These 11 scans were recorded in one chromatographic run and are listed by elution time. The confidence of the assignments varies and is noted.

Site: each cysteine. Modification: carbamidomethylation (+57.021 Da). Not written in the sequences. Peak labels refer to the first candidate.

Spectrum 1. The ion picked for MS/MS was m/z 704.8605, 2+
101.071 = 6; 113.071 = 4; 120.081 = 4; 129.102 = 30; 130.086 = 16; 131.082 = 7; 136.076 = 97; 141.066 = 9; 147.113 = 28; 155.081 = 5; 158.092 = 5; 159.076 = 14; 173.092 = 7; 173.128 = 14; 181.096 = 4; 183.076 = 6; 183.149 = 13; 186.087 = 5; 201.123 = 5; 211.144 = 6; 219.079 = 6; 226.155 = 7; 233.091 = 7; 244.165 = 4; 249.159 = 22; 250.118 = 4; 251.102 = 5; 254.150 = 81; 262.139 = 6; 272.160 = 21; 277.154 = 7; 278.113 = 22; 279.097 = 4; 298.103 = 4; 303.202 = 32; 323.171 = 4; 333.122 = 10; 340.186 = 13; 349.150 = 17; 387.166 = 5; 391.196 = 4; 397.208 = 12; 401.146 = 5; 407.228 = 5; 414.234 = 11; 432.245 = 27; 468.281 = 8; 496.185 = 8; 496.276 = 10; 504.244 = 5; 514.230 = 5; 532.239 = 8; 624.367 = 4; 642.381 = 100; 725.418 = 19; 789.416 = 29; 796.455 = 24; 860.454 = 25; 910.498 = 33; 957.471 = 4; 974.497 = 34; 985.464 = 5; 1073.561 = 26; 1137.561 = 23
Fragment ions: nothing assigned
Peptide call: no reliable match

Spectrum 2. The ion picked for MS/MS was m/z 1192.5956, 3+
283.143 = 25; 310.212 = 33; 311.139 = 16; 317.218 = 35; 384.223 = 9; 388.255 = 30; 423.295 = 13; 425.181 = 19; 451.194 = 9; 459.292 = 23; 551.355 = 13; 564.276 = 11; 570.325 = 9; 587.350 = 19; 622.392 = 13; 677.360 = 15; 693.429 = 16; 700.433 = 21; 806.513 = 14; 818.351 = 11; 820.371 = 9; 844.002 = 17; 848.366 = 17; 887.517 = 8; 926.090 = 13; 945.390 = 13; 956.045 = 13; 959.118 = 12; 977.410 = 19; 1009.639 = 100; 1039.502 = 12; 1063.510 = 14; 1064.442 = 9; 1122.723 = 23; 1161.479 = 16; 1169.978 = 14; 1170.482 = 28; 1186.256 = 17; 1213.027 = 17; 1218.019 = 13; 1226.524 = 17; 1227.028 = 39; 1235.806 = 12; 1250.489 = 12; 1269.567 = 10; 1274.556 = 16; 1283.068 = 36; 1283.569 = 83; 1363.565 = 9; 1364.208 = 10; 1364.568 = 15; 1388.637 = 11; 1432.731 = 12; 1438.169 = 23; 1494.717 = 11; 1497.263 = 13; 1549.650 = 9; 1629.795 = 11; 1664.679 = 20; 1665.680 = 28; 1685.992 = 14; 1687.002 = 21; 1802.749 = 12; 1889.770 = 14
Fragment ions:
| m/z | ion |
|---|---|
| 283.143 | a2 |
| 310.212 | internal PLV |
| 311.139 | b2 |
| 317.218 | y3 |
| 384.223 | internal IQAA |
| 388.255 | y4 |
| 423.295 | internal IPLV |
| 425.181 | b3 |
| 451.194 | internal HSPE |
| 459.292 | y5 |
| 551.355 | internal PLVIQ |
| 564.276 | internal PESHL |
| 570.325 | y6-NH3 |
| 587.350 | y6 |
| 622.392 | internal PLVIQA |
| 677.360 | internal PESHLI |
| 700.433 | y7 |
| 820.371 | a8 |
| 848.366 | b8 |
| 977.410 | b9 |
| 1009.639 | y10 |
| 1064.442 | b10 |
| 1122.723 | y11 |
| 1169.978 | b22^2 |
| 1170.482 | b22^2 isotope |
| 1186.256 | p-NH3^3 |
| 1218.019 | b23-NH3^2 |
| 1226.524 | b23^2 |
| 1227.028 | b23^2 isotope |
| 1235.806 | y12 |
| 1274.556 | b24-NH3^2 |
| 1283.068 | b24^2 |
| 1283.569 | b24^2 isotope |
| 1549.650 | b15 |
| 1664.679 | b16 |
| 1665.680 | b16 isotope |
| 1685.992 | y16 |
| 1687.002 | y16 isotope |
Peptide call: YFNASGAHESGEIGEDHSPESHLIPLVIQAALGK at M+2
Match confidence: near certain
Theoretical neutral mass: 3572.7536 Da
Cleavages seen: 16 of 33

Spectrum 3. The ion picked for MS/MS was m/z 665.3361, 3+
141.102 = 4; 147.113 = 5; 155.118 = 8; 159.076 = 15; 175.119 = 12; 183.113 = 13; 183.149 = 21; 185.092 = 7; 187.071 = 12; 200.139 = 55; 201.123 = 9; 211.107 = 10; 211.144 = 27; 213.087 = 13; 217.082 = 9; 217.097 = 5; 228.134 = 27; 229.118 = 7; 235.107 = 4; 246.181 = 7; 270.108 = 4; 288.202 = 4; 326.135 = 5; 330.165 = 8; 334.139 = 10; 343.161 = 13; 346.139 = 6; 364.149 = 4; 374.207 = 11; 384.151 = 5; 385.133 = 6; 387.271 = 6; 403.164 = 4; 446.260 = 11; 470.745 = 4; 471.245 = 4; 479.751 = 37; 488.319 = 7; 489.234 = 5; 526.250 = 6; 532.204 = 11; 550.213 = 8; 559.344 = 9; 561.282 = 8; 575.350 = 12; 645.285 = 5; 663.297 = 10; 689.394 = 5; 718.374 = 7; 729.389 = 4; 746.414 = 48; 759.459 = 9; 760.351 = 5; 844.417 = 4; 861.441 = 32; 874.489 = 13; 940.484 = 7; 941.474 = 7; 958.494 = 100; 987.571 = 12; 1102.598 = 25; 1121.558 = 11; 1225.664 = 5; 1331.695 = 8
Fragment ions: nothing assigned
Peptide call: no peptide assigned

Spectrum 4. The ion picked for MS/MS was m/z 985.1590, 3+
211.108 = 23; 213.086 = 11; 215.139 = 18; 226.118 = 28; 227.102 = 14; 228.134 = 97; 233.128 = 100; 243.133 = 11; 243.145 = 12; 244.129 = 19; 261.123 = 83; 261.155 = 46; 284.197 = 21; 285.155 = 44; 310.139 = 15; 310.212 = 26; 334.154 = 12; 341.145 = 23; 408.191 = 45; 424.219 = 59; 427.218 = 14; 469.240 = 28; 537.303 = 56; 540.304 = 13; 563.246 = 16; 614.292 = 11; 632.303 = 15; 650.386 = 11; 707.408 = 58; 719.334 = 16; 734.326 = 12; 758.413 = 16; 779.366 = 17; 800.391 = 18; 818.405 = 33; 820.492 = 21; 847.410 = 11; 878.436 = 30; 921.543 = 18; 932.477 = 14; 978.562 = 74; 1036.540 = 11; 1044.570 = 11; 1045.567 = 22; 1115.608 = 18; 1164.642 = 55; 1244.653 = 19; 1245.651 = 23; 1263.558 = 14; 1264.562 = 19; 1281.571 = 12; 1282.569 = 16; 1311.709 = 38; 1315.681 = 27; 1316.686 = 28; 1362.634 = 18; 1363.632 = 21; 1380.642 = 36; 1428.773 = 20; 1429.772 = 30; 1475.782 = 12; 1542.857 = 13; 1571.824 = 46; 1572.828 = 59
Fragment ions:
| m/z | ion |
|---|---|
| 211.108 | b2-NH3 |
| 213.086 | internal DP |
| 215.139 | internal TL |
| 227.102 | internal PE |
| 228.134 | b2 |
| 233.128 | internal PY-CO |
| 243.145 | y2-H2O |
| 244.129 | y2-NH3 |
| 261.123 | internal PY |
| 261.155 | y2 |
| 284.197 | internal LGI |
| 285.155 | b3 |
| 334.154 | internal FW |
| 341.145 | internal PEN |
| 408.191 | internal PYF |
| 424.219 | y3 |
| 469.240 | internal PENK |
| 537.303 | y4 |
| 563.246 | b5 |
| 632.303 | internal PENKY |
| 650.386 | y5 |
| 707.408 | y6 |
| 719.334 | internal PENKYS |
| 820.492 | y7 |
| 921.543 | y8 |
| 978.562 | y9 |
| 1164.642 | y10 |
| 1263.558 | b11-H2O |
| 1264.562 | b11-H2O isotope |
| 1281.571 | b11 |
| 1282.569 | b11 isotope |
| 1311.709 | y11 |
| 1362.634 | b12-H2O |
| 1363.632 | b12-H2O isotope |
| 1380.642 | b12 |
| 1571.824 | y13 |
| 1572.828 | y13 isotope |
Peptide call: NLGYDPENKYSVPYFWGTLGILYNK at M+2
Match confidence: near certain
Theoretical neutral mass: 2950.4541 Da
Cleavages seen: 15 of 24

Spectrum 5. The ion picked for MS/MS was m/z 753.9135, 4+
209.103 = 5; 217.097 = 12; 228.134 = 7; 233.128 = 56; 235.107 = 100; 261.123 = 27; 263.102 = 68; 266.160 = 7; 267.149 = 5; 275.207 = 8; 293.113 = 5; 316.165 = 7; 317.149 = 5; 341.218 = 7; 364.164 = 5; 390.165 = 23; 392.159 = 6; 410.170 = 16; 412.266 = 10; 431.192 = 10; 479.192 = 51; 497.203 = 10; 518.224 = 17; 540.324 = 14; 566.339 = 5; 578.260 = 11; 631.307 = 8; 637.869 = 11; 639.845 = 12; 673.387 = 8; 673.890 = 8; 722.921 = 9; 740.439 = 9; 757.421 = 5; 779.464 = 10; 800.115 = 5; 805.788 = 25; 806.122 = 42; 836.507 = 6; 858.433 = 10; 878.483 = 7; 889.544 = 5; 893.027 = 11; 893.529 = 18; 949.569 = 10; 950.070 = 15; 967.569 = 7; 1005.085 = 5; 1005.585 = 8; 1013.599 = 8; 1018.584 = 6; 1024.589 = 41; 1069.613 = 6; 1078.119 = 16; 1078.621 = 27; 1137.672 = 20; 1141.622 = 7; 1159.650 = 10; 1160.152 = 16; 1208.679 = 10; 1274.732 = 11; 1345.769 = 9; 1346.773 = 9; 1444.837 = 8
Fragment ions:
| m/z | ion |
|---|---|
| 209.103 | internal AH |
| 228.134 | internal LN |
| 233.128 | internal PY-CO |
| 235.107 | a2 |
| 261.123 | internal PY |
| 263.102 | b2 |
| 266.160 | internal HK |
| 275.207 | y2 |
| 293.113 | internal YE |
| 341.218 | internal LNL |
| 390.165 | internal PYE |
| 392.159 | b3-H2O |
| 410.170 | b3 |
| 412.266 | y3 |
| 479.192 | b4-H2O |
| 497.203 | b4 |
| 518.224 | internal PYEQ |
| 540.324 | y5 |
| 578.260 | b5-H2O |
| 631.307 | internal PYEQL |
| 637.869 | y13^2 |
| 673.387 | y14^2 |
| 673.890 | y14^2 isotope |
| 722.921 | y15^2 |
| 740.439 | y7 |
| 779.464 | y16^2 |
| 805.788 | y23^3 |
| 806.122 | y23^3 isotope |
| 893.027 | y18^2 |
| 893.529 | y18^2 isotope |
| 949.569 | y19^2 |
| 950.070 | y19^2 isotope |
| 967.569 | y10 |
| 1005.085 | y20-NH3^2 |
| 1005.585 | y20-NH3^2 isotope |
| 1013.599 | y20^2 |
| 1024.589 | y11 |
| 1069.613 | y21-NH3^2 |
| 1078.119 | y21^2 |
| 1078.621 | y21^2 isotope |
| 1137.672 | y12 |
| 1159.650 | y22^2 |
| 1160.152 | y22^2 isotope |
| 1274.732 | y13 |
| 1345.769 | y14 |
| 1346.773 | y14 isotope |
| 1444.837 | y15 |
Peptide call: DFFSVPYEQLNLIVAHLGGGISIGAHKK at M+2
Match confidence: near certain
Theoretical neutral mass: 3009.6076 Da
Cleavages seen: 20 of 27

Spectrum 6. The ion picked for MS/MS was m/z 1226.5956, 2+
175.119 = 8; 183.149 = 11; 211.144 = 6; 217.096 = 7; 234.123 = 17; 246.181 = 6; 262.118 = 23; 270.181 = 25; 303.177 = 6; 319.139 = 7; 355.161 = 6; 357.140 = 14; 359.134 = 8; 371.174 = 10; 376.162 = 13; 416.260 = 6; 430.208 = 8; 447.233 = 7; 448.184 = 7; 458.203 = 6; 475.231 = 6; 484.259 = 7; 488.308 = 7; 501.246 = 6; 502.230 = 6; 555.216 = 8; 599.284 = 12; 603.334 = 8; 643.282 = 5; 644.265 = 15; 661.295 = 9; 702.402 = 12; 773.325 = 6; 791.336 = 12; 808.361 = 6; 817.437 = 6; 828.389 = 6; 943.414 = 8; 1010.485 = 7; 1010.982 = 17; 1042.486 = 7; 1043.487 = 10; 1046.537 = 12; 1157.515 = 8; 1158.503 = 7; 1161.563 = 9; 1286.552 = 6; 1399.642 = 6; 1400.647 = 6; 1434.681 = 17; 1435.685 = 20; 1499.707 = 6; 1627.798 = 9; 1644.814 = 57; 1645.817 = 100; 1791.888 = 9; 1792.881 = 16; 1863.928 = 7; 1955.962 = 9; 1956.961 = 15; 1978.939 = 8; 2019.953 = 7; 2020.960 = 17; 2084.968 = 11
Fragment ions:
| m/z | ion |
|---|---|
| 175.119 | y1 |
| 270.181 | b3 |
| 303.177 | y3 |
| 416.260 | y4 |
| 1042.486 | y19^2 |
Peptide call: VGIVPGSDTGAFEMLM[Dioxidation]WNVLGAR
Match confidence: long shot
Runners-up: VGIVPGSDTGAFEM[Dioxidation]LMWNVLGAR - long shot; VGIVPGSDTGAFEMLMW[Dioxidation]NVLGAR - long shot
Same sequence; the site is what is uncertain.

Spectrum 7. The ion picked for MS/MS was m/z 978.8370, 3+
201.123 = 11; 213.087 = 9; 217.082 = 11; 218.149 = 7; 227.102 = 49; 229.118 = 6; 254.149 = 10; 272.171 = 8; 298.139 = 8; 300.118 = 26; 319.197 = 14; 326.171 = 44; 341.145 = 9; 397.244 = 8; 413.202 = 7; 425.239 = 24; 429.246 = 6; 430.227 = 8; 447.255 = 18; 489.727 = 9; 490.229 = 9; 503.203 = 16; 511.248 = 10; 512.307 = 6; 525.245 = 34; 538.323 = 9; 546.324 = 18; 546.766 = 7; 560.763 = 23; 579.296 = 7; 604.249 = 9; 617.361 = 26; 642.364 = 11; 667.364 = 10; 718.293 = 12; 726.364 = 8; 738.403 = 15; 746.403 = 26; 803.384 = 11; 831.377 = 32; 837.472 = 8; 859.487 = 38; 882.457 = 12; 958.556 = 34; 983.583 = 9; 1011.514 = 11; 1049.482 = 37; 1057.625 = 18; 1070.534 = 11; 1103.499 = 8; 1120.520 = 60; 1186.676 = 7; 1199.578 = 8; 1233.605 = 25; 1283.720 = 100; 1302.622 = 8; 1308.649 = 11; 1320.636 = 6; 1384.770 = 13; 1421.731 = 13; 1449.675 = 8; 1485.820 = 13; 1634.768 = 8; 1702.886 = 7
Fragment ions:
| m/z | ion |
|---|---|
| 201.123 | y2-NH3 |
| 217.082 | internal SE |
| 218.149 | y2 |
| 227.102 | internal PE |
| 229.118 | internal EV |
| 319.197 | y3 |
| 326.171 | internal PEV |
| 425.239 | internal PEVV |
| 429.246 | y4-H2O |
| 430.227 | y4-NH3 |
| 447.255 | y4 |
| 489.727 | b8^2 |
| 490.229 | b8^2 isotope |
| 503.203 | b3 |
| 525.245 | b9^2 |
| 538.323 | internal PEVVI |
| 546.324 | y5 |
| 560.763 | b10^2 |
| 604.249 | b4 |
| 617.361 | y6 |
| 642.364 | y12^2 |
| 667.364 | internal PEVVIE |
| 718.293 | b6 |
| 746.403 | y7 |
| 803.384 | a7 |
| 831.377 | b7 |
| 859.487 | y8 |
| 958.556 | y9 |
| 1049.482 | b9 |
| 1057.625 | y10 |
| 1120.520 | b10 |
| 1186.676 | y11 |
| 1233.605 | b11 |
| 1283.720 | y12 |
| 1302.622 | b12-H2O |
| 1308.649 | b24^2 |
| 1320.636 | b12 |
| 1384.770 | y13 |
| 1449.675 | b13 |
| 1485.820 | y14 |
Peptide call: W[Dioxidation]FHTGGIFAALSETTPEVVIEAVQTAK
Match confidence: very likely
Theoretical neutral mass: 2933.4811 Da
Cleavages seen: 22 of 26

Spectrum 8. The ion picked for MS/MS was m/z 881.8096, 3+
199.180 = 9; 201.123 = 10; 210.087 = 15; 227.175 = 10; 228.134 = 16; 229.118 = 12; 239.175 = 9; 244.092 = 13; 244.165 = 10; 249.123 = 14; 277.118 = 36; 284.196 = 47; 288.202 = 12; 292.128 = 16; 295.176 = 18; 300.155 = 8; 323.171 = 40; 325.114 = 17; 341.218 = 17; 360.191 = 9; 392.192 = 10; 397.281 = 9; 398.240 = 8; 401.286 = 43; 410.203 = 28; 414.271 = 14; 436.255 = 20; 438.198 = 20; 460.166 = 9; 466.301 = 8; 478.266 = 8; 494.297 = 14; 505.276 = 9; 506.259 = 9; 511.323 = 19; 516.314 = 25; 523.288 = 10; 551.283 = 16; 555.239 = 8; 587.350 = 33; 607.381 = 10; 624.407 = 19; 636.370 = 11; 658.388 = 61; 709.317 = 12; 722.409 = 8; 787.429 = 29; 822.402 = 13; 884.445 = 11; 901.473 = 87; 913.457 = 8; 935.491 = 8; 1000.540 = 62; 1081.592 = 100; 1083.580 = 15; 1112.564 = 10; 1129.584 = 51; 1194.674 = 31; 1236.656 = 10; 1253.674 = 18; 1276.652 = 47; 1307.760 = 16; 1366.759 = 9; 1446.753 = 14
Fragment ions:
| m/z | ion |
|---|---|
| 284.196 | b3 |
| 288.202 | y2 |
| 300.155 | internal ADL |
| 341.218 | internal LLN |
| 397.281 | b4 |
| 401.286 | y3 |
| 494.297 | b5-NH3 |
| 511.323 | b5 |
| 516.314 | y4 |
| 587.350 | y5 |
| 607.381 | b6-NH3 |
| 624.407 | b6 |
| 658.388 | y6 |
| 787.429 | y7 |
| 884.445 | y8-NH3 |
| 901.473 | y8 |
| 1236.656 | y23^2 |
Peptide call: AVLLNITGGDDLGLFEINEAADLIR at M+1
Match confidence: near certain
Theoretical neutral mass: 2641.3963 Da
Cleavages seen: 12 of 24

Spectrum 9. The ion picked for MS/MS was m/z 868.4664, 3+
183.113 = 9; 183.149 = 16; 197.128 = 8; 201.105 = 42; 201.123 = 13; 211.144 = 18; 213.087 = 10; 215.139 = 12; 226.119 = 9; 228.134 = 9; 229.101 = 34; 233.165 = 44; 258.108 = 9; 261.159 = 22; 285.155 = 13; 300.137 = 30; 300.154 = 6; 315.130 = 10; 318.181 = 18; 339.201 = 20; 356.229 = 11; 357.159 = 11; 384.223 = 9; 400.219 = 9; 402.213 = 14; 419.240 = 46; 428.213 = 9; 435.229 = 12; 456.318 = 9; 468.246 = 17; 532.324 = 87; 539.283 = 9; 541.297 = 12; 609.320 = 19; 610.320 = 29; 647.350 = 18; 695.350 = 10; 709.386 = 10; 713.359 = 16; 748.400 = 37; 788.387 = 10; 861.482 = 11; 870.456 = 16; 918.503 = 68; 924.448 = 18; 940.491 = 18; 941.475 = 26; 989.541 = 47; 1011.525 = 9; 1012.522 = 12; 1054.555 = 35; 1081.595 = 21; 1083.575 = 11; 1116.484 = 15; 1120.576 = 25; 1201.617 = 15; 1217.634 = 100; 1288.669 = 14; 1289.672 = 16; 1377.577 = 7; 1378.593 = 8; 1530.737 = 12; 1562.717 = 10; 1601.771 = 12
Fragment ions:
| m/z | ion |
|---|---|
| 183.113 | internal VT-H2O |
| 183.149 | internal IP-CO |
| 197.128 | internal TL-H2O |
| 201.105 | internal PM-CO |
| 201.123 | internal VT |
| 211.144 | internal IP |
| 215.139 | internal TL |
| 228.134 | internal NI |
| 229.101 | internal PM |
| 233.165 | internal IF-CO |
| 261.159 | internal IF |
| 285.155 | b3 |
| 300.137 | internal APM |
| 356.229 | a4 |
| 357.159 | internal PMAG |
| 384.223 | b4 |
| 402.213 | y3-NH3 |
| 419.240 | y3 |
| 468.246 | b5-NH3 |
| 532.324 | y4 |
| 609.320 | y11^2 |
| 647.350 | y5 |
| 748.400 | y6 |
| 861.482 | y7 |
| 918.503 | y8 |
| 924.448 | b9-NH3 |
| 941.475 | b9 |
| 989.541 | y9 |
| 1054.555 | b10 |
| 1120.576 | y10 |
| 1201.617 | b11 |
| 1217.634 | y11 |
| 1288.669 | y12 |
| 1289.672 | y12 isotope |
Peptide call: IGNVTLDNNIFLAPMAGITDIPFR at M+1
Match confidence: near certain
Theoretical neutral mass: 2601.3625 Da
Cleavages seen: 15 of 23

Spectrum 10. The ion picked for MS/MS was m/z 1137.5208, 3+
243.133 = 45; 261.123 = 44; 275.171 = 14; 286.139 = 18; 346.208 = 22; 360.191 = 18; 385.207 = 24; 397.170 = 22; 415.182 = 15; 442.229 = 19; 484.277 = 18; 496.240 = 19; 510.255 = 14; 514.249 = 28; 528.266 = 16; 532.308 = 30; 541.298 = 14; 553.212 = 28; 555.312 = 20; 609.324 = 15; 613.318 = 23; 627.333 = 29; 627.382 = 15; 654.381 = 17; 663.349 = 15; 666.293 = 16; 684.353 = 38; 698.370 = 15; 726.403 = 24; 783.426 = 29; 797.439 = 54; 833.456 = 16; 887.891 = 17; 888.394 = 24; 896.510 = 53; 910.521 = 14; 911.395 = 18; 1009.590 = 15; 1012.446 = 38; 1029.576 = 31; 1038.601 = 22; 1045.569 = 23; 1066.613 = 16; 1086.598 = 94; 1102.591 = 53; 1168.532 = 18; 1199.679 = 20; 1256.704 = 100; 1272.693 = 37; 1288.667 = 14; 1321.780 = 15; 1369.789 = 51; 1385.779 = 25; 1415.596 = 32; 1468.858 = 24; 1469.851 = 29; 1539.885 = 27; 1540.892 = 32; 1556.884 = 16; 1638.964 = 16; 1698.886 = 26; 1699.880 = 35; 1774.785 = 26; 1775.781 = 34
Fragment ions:
| m/z | ion |
|---|---|
| 553.212 | y4 |
| 666.293 | y5 |
| 887.891 | y16^2 |
| 888.394 | b9 |
| 911.395 | y8 |
| 1012.446 | y9 |
| 1168.532 | y11 |
| 1415.596 | y13 |
| 1774.785 | y16 |
| 1775.781 | y16 isotope |
Peptide call: GEDGTVQ[Deamidated]SLFELMNIPYVSCGVTSSAICMDK at M+1
Match confidence: toss-up
Runners-up: GEDGTVQSLFELMNIPYVSCGVTSSAICMDK at M+2 - long shot; GEDGTVQSLFELMN[Deamidated]IPYVSCGVTSSAICMDK at M+1 - long shot
Either deamidation, or the instrument picked a heavier isotope.

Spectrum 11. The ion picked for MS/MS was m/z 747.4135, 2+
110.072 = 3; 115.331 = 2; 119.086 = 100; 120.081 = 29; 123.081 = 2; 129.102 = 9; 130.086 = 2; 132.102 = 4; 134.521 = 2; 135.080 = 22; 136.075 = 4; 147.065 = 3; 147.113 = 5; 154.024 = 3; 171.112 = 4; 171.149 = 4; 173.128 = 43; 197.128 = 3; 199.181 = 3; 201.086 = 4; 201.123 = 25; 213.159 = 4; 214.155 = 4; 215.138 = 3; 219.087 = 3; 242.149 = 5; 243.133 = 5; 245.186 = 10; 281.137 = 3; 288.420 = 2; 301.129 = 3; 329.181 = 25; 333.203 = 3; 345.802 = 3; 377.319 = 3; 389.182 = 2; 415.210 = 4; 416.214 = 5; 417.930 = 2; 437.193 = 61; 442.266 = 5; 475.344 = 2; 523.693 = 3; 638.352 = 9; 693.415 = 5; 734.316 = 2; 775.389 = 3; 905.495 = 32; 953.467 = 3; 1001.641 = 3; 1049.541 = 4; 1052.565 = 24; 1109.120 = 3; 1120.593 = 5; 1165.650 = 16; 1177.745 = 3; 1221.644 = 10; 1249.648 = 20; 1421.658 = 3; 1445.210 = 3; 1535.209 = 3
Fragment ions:
| m/z | ion |
|---|---|
| 120.081 | immonium F |
| 132.102 | y1 |
| 173.128 | a2 |
| 201.123 | b2 |
| 214.155 | internal LQ-CO |
| 242.149 | internal LQ |
| 245.186 | y2 |
| 329.181 | b3 |
| 442.266 | b4 |
| 693.415 | y6 |
| 905.495 | y8 |
| 1052.565 | y9 |
| 1165.650 | y10 |
| 1221.644 | a11 |
| 1249.648 | b11 |
Peptide call: SLQIFPDILAEIL + a sodium ion in place of a proton (+21.982 Da) (site open)
Match confidence: very likely

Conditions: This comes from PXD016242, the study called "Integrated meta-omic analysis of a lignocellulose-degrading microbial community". Recorded for this sample: organism: SEM1b microbial consortium (Ruminiclostridium thermocellum, Coprothermobacter proteolyticus, Methanothermobacter thermautotrophicus and others); material: cells from culture; medium: spruce cellulose medium; time: 13 h. Cleaved with trypsin. MS instrument: Q Exactive | fragmentation: HCD.